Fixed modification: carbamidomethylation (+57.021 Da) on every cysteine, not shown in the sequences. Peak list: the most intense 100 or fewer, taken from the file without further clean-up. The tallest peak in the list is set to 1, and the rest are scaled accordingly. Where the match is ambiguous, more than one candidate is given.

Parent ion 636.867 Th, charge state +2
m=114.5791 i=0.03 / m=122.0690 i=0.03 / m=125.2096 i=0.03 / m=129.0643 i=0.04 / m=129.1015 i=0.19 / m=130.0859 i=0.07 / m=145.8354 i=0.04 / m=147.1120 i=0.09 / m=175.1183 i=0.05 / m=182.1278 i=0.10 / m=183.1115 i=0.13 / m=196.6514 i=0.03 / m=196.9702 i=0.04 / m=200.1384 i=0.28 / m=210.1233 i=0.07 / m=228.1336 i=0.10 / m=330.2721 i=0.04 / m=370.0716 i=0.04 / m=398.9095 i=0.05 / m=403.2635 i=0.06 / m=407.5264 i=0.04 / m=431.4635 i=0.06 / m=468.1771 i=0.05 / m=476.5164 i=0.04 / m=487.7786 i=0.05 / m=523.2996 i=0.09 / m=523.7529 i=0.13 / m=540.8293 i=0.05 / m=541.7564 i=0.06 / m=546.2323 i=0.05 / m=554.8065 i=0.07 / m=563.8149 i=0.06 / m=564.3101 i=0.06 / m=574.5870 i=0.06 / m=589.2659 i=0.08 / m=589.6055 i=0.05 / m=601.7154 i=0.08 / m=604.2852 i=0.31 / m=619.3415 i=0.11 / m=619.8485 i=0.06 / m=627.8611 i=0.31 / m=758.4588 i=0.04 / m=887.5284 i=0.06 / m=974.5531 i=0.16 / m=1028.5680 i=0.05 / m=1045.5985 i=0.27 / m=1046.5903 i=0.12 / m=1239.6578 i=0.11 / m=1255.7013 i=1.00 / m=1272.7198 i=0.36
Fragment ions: y1+ (147.1120), y3+ (403.2635), y7+ (887.5284), y8+ (974.5531), y8++ (487.7786), y9+ (1045.5985), y9++ (523.2996), b2+ (228.1336), b10++ (563.8149), y1-H2O+ (129.1015), y1-NH3+ (130.0859), y9-NH3+ (1028.5680), b2-H2O+ (210.1233), b10-H2O++ (554.8065), a2+ (200.1384), p-H2O++ (627.8611), p+ (1272.7198)
Best match: QVASNLEKKQK (prob. 99%)
Chemical formula: C54H97N17O18
Calculated mass: 1271.7197 Da
Matched intensity: 42%
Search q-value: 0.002
From protein: Myosin-10 (MYH10, P35580)
Protein's organism: Homo sapiens
Precursor neutral mass: 1271.719 Da

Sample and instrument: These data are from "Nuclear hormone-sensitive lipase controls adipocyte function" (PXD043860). The sample analysed here came from Homo sapiens. Proteins were subjected to digestion with trypsin. Analysis was carried out on Q Exactive. Fragment m/z values are singly charged equivalents where a charge could be assigned, and as recorded otherwise.